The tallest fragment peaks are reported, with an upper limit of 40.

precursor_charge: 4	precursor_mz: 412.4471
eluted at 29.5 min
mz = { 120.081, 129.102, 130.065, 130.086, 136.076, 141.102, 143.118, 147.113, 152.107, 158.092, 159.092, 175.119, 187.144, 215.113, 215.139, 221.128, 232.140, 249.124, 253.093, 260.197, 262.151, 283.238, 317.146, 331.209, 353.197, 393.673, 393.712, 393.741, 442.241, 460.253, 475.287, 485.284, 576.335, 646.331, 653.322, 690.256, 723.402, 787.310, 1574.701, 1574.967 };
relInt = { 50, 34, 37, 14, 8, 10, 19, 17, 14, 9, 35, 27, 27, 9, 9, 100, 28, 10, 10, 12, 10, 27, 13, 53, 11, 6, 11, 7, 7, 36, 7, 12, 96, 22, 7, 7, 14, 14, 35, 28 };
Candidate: LTPAHDHNDWEVGR
Estimated confidence: 90%
Competing matches: n/a
Mods: none
Calculated monoisotopic mass: 1645.7597 Da
Precursor error: -0.3 ppm
Intensity explained: 29%
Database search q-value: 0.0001
Species: Schistosoma mansoni
Residues the ladder does not order: L1-T2, P3-D9
Assignments:
m/z 175.119: y1
m/z 232.140: y2
m/z 331.209: y3
m/z 460.253: y4
m/z 646.331: y5
m/z 215.139: b2
m/z 158.092: y1-NH3
m/z 215.113: y2-NH3
m/z 442.241: y4-H2O
m/z 187.144: a2
m/z 159.092: immonium W

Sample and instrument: The sample originates from Schistosoma mansoni. Sample details: material: esophageal fragment; time: adult, 45 days after mouse infection. Protein cleavage by trypsin.